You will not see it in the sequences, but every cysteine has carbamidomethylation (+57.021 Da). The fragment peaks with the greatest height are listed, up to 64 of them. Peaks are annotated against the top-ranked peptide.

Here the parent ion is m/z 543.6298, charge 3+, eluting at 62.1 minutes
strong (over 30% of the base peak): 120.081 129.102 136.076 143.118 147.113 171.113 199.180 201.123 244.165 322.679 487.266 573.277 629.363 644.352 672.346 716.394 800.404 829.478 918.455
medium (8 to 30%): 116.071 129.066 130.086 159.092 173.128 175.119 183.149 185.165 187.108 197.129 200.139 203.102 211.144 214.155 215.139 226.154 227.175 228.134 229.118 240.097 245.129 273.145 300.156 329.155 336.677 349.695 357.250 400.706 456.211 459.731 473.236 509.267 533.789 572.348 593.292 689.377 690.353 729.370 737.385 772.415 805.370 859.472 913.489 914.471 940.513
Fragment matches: 147.113 = y1 +K | 244.165 = y2 +P | 357.250 = y3 +L | 629.363 = y6 +GTN | 716.394 = y7 +S | 829.478 = y8 +L | 329.155 = b3 +DGR | 573.277 = b5 +PF | 672.346 = b6 +V | 336.677 = b6(2+) | 800.404 = b7 +Q | 400.706 = b7(2+) | 913.489 = b8 +L | 129.102 = y1-H2O | 130.086 = y1-NH3 | 226.154 = y2-H2O | 349.695 = y7-H2O(2+) | 940.513 = y9-NH3 | 644.352 = a6 | 772.415 = a7 | 173.128 = internal LS-CO | 183.149 = internal LP-CO | 200.139 = internal VQ-CO | 201.123 = internal LS | 211.144 = internal LP | 228.134 = internal VQ | 245.129 = internal PF | 120.081 = F immonium
Candidate sequences:
- DGRPFVQLSGTNLPK [0.99]
Mods: none; Molecular formula: C72H117N21O22; Mass error: -0.4 ppm; Matched intensity: 58%; Bonds covered: 9 of 14; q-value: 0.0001; Protein match: Bip (GL50803_0017121, A0A644F4P9); Position in protein: 108-122; Protein's organism: Giardia intestinalis; Neutral mass: 1627.868 Da; Residues whose order the peaks leave open: D1-R3, P4-F5, G10-N12

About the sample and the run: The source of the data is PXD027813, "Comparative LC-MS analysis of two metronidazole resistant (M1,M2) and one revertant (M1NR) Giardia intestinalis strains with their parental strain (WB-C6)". Organism(s): Giardia lamblia ATCC 50803. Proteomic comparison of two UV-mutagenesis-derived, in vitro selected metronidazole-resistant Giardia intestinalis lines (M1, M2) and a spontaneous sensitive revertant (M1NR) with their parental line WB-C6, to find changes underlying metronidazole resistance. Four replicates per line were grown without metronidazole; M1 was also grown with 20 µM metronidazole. Conditions of this sample: material: trophozoite cells; medium: TYI-S-33; strain: WB-C6; genotype: parental, metronidazole sensitive. The digest was prepared with trypsin. The mass spectrometer used was Q Exactive Plus, with HCD as the fragmentation method.